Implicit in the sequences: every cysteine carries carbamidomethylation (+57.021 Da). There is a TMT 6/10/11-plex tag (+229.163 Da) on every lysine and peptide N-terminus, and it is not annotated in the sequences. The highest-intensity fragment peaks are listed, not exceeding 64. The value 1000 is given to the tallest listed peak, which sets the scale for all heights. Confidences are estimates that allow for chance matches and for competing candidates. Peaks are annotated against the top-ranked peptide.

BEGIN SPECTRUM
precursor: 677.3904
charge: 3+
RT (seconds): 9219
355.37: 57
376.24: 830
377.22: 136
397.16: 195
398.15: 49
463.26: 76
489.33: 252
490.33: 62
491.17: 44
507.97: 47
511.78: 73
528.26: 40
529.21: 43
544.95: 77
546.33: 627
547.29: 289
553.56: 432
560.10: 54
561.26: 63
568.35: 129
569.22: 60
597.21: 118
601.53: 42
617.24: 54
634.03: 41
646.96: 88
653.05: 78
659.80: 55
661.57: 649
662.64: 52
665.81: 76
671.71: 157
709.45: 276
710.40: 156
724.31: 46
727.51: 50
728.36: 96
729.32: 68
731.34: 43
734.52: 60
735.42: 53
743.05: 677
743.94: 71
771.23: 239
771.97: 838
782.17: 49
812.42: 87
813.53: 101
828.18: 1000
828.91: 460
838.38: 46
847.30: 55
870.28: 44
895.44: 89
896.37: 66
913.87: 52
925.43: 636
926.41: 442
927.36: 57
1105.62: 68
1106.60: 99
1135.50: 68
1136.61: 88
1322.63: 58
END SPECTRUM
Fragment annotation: no assignments
Plausible peptides: none found

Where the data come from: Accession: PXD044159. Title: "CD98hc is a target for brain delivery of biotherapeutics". The material is from Homo sapiens. The proteins were cleaved with trypsin. Peptides were fragmented with CID and the spectra were recorded on Orbitrap Fusion. Expect fragment mass errors of up to 0.5 m/z.